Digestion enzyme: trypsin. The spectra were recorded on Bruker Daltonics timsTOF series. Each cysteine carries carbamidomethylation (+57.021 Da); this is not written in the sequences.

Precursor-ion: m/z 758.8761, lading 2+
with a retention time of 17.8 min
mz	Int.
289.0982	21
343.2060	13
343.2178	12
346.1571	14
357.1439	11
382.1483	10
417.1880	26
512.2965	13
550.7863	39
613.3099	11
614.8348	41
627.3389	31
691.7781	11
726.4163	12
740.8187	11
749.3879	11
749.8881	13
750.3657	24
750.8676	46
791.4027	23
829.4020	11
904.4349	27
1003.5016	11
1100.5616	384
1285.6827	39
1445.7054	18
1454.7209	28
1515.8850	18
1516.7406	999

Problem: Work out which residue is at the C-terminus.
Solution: R = arginine.

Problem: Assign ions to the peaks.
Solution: [(289.0982, "b3"), (343.2060, "y3"), (417.1880, "b4"), (550.7863, "y9^2"), (613.3099, "b6"), (614.8348, "y10^2"), (627.3389, "y5"), (750.3657, "parent-17^2"), (904.4349, "y7"), (1003.5016, "y8"), (1100.5616, "y9"), (1285.6827, "y11"), (1445.7054, "y12"), (1516.7406, "parent")]

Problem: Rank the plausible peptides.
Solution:
- ACGKPVNYHFAPR (high, 99%)

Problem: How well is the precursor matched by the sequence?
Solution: The mass error is -1.9 ppm, as the calculated m/z is 758.8775.

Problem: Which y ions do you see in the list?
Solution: y3, y5, y7, y8, y9, y10, y11 and y12.

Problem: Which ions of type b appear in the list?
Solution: b3, b4 and b6.

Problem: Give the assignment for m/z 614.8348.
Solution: That's y10^2 at m/z 614.8348, in other words the last 10 residues (KPVNYHFAPR), charge 2+.